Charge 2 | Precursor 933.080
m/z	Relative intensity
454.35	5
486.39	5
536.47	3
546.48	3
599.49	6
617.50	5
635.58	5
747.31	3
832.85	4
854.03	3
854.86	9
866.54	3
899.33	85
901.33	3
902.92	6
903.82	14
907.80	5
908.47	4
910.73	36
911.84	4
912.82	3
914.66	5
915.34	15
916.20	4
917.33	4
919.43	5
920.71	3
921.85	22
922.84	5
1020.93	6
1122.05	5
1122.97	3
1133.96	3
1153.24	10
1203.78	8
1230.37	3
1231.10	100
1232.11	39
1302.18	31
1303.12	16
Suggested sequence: YSISIAPIVPPIVLALAK
Posterior probability: 0.90
Modifications: none; Intensity explained: 50%; Backbone bonds with an ion: 5 of 17; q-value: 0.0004; Measured neutral mass: 1864.145 Da; Order not fixed by the main ion series: Y1-I5, P10-K18
Peak assignments: a5 = 536.47 | b5-H2O = 546.48 | b6-H2O = 617.50 | b6 = 635.58 | y9-H2O = 903.82 | y9 = 921.85 | y9+i = 922.84 | y10 = 1020.93 | y11 = 1133.96 | y12 = 1231.10 | y12+i = 1232.11 | y13 = 1302.18 | y13+i = 1303.12

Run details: The sample analysed here came from Selaginella moellendorffii. Proteins were subjected to digestion with trypsin. Measured on Orbitrap Fusion Lumos. Fragment tolerance: 0.5 m/z.